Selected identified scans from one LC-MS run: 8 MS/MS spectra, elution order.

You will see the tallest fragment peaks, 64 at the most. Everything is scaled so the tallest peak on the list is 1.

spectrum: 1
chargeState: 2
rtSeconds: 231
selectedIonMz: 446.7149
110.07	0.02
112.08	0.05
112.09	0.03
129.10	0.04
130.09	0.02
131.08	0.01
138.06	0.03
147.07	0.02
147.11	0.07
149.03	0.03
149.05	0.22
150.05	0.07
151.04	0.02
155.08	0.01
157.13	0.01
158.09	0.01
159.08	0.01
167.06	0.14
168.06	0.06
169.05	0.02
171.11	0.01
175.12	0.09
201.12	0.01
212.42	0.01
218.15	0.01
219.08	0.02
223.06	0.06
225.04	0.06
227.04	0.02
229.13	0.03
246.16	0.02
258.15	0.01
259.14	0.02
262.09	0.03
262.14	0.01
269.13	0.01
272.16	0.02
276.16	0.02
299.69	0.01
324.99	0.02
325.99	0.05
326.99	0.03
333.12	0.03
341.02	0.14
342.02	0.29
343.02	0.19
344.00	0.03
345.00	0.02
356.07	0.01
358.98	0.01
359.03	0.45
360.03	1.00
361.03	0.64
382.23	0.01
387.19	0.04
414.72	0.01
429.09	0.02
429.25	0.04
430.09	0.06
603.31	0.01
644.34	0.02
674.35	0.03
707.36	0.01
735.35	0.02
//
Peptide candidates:
* AM[+15.9949]AAAAQDK, strong, 90%
Molecular formula: C35H61N11O14S
Precursor neutral mass: 891.415 Da
Assigned peaks:
y1	147.11
y2	262.14
y6	603.31
y7	674.35
b2	219.08
y1-H2O	129.10
y1-NH3	130.09
b2-CH4SO	155.08
parent-CH4SO^2+	414.72

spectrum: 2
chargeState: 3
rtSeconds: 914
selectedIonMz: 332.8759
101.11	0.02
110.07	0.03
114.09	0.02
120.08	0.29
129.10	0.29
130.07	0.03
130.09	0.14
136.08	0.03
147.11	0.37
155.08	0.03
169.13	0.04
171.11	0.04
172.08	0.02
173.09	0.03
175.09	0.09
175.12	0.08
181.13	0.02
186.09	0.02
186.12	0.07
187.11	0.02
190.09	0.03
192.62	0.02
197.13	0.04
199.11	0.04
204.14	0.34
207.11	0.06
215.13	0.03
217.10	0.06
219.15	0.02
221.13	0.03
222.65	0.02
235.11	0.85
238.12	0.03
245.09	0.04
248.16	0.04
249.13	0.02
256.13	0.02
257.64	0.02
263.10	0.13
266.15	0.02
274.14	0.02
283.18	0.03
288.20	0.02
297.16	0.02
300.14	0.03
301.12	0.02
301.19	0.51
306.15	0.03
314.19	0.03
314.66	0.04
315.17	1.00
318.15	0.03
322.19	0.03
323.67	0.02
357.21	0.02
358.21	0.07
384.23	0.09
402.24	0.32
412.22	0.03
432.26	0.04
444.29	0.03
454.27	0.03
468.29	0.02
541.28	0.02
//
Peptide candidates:
* KVEPVPVTK, strong, 90%
Molecular formula: C46H81N11O13
Precursor neutral mass: 995.606 Da
Assigned peaks:
y1	147.11
y2	248.16
y4	444.29
y4^2+	222.65
b3	357.21
b4	454.27
y1-H2O	129.10
y1-NH3	130.09
a1	101.11

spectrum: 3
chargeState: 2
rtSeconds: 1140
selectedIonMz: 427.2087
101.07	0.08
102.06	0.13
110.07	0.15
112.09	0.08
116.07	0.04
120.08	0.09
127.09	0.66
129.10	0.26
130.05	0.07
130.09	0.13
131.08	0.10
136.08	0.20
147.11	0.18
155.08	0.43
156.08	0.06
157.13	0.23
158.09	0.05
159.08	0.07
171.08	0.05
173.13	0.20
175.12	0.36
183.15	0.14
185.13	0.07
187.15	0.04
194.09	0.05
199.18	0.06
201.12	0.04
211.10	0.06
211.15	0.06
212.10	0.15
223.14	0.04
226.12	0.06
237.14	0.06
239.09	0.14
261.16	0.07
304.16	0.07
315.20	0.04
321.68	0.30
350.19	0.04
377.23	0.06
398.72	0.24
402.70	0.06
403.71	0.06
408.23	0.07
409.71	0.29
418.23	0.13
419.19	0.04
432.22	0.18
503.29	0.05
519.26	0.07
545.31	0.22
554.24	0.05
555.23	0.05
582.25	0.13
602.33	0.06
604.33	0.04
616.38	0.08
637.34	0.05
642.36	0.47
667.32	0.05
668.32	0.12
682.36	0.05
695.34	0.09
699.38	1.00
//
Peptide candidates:
* [+42.0106]-SSTQFNK, strong, 90%
Molecular formula: C36H56N10O14
Precursor neutral mass: 852.403 Da
Assigned peaks:
y1	147.11
y2	261.16
y3	408.23
y5	637.34
b1	130.05
y1-H2O	129.10
y1-NH3	130.09
y4-NH3	519.26
a1	102.06
imm. Q	101.07
imm. F	120.08

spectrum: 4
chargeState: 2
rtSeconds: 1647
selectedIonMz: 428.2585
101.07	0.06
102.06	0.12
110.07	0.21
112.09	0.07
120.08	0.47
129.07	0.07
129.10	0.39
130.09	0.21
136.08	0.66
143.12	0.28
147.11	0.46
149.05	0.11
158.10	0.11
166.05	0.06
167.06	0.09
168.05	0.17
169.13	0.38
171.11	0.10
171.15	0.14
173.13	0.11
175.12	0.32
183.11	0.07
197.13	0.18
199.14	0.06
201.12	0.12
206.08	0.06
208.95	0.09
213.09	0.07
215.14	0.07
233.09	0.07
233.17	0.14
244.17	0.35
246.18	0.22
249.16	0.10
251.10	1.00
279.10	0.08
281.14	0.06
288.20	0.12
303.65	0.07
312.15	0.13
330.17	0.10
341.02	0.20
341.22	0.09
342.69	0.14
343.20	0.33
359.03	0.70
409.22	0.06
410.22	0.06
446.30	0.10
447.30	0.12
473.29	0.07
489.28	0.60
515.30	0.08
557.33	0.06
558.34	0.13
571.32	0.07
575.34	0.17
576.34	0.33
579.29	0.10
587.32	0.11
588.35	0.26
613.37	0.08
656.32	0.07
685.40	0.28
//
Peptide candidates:
* AVPVGSGLR, very strong, 99%
Molecular formula: C37H66N12O11
Precursor neutral mass: 854.502 Da
Assigned peaks:
y1	175.12
y2	288.20
y5	489.28
y6	588.35
y7	685.40
y7^2+	343.20
b2	171.11
y1-NH3	158.10
y6-NH3	571.32
a2	143.12
imm. R-NH3	112.09

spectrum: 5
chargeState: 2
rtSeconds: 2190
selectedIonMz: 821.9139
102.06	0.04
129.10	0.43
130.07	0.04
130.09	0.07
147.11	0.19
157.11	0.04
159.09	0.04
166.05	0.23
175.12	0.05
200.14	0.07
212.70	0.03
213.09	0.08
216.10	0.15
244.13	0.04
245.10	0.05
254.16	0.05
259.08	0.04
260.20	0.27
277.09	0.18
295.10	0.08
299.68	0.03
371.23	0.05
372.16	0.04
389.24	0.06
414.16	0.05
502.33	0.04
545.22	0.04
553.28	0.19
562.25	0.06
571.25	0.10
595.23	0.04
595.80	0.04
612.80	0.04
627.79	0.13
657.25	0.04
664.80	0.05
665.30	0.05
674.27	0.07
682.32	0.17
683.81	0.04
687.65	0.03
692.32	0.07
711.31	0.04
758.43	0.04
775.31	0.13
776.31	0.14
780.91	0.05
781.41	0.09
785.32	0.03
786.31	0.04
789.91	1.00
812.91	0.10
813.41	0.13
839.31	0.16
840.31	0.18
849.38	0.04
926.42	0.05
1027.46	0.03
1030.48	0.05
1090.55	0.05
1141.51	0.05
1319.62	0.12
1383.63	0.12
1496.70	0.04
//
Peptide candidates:
* RPSPDEPM[+15.9949]TNLELK, very strong, 99%
Molecular formula: C69H115N19O25S
Precursor neutral mass: 1641.813 Da
Assigned peaks:
y1	147.11
y2	260.20
y3	389.24
y4	502.33
y9	1090.55
b2	254.16
b5	553.28
b6	682.32
b8	926.42
b9	1027.46
b10	1141.51
b10^2+	571.25
b11^2+	627.79
b12	1383.63
b12^2+	692.32
b13	1496.70
y1-H2O	129.10
y1-NH3	130.09
y3-H2O	371.23
b6-NH3	665.30
b10-H2O^2+	562.25
b12-CH4SO	1319.62
b12-NH3^2+	683.81
parent-CH4SO^2+	789.91
parent-H2O^2+	812.91
parent-NH3^2+	813.41
imm. E	102.06

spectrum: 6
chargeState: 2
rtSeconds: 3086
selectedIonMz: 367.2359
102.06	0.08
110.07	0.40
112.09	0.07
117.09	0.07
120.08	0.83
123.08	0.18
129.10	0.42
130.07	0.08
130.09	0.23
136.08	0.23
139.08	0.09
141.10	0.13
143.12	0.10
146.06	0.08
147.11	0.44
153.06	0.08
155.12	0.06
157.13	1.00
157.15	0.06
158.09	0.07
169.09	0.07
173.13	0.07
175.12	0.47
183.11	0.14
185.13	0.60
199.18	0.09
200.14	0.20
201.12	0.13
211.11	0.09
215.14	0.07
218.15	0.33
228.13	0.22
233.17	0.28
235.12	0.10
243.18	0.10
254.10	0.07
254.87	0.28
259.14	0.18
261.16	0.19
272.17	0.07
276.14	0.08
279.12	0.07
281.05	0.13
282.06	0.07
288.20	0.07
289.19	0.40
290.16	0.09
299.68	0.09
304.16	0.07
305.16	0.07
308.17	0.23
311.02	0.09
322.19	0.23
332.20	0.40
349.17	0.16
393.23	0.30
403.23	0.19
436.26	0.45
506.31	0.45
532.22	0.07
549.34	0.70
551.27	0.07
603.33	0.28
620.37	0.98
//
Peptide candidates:
* LALFAAK, very strong, 99%
Molecular formula: C36H60N8O8
Precursor neutral mass: 732.457 Da
Assigned peaks:
y1	147.11
y2	218.15
y3	289.19
y4	436.26
y5	549.34
y6	620.37
b2	185.13
y1-H2O	129.10
y1-NH3	130.09
y2-H2O	200.14
y2-NH3	201.12
a2	157.13
internal LF-CO	233.17
internal LF	261.16
internal ALF	332.20
internal ALFA	403.23
imm. F	120.08

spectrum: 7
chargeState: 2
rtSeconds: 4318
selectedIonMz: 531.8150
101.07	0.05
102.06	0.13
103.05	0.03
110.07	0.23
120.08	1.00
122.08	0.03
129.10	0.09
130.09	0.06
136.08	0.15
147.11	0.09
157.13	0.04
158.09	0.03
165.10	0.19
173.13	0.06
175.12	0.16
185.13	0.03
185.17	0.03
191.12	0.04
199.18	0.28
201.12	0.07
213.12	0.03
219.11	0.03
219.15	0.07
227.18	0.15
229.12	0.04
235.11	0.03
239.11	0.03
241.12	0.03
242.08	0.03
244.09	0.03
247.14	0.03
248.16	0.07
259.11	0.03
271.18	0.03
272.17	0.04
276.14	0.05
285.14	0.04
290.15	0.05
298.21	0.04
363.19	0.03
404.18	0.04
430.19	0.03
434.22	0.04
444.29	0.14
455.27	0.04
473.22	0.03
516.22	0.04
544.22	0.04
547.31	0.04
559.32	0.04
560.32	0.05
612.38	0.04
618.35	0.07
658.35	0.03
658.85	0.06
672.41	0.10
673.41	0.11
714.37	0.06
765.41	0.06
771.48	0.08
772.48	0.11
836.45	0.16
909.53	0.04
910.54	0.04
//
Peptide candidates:
* LLAFALADTK, very strong, 99%
Molecular formula: C50H83N11O14
Precursor neutral mass: 1061.615 Da
Assigned peaks:
y1	147.11
y2	248.16
y3	363.19
y4	434.22
y5	547.31
y6	618.35
y7	765.41
y8	836.45
b2	227.18
b3	298.21
y1-H2O	129.10
y1-NH3	130.09
a2	199.18
internal LA-CO	157.13
internal LA	185.13
internal AF-CO	191.12
internal AF	219.11
internal AFA	290.15
imm. F	120.08

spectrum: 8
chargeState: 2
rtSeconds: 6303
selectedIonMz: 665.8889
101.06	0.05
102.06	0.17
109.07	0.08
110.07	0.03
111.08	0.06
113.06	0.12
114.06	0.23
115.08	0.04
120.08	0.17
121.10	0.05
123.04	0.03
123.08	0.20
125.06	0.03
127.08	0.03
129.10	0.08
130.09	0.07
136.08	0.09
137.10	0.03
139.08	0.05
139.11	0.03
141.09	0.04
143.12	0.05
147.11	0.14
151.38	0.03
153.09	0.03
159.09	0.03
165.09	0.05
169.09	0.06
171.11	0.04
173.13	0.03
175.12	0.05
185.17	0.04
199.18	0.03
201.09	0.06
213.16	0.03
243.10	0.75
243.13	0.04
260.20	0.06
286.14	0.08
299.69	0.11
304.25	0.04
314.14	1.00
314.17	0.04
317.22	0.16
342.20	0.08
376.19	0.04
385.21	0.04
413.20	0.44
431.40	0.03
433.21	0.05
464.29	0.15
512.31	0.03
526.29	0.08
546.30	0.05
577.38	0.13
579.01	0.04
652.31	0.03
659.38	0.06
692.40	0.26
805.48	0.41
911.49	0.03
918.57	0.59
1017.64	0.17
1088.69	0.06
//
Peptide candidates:
* [+42.0106]-AEAVLIDLFGLK, very strong, 99%
Molecular formula: C63H103N13O18
Precursor neutral mass: 1329.763 Da
Assigned peaks:
y1	147.11
y2	260.20
y3	317.22
y4	464.29
y5	577.38
y6	692.40
y7	805.48
y8	918.57
y9	1017.64
y10	1088.69
b1	114.06
b2	243.10
b3	314.14
b4	413.20
b5	526.29
y1-H2O	129.10
y1-NH3	130.09
a3	286.14
internal AV-CO	143.12
internal AV	171.11
internal VL-CO	185.17
internal EA	201.09
internal VL	213.16
internal LID	342.20
internal DLF	376.19
internal DLFG	433.21
imm. E	102.06
imm. F	120.08

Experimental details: Sampled organism(s): Homo sapiens. The study asks how knockdown of the polyadenylation factor CPSF6 alters temperature compensation of the circadian clock in human U-2 OS cells. Control (non-silencing shRNA) and CPSF6 knockdown cells were grown at 32, 37 and 39 °C in four replicates each. Proteomes were compared alongside 3′-end RNA-seq. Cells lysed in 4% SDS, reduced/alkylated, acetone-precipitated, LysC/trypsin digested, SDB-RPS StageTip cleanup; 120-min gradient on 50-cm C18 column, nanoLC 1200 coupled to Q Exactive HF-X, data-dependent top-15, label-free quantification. Experimental condition: strain: U-2 OS; material: cells. Enzyme: trypsin. Fragment ions were generated by HCD.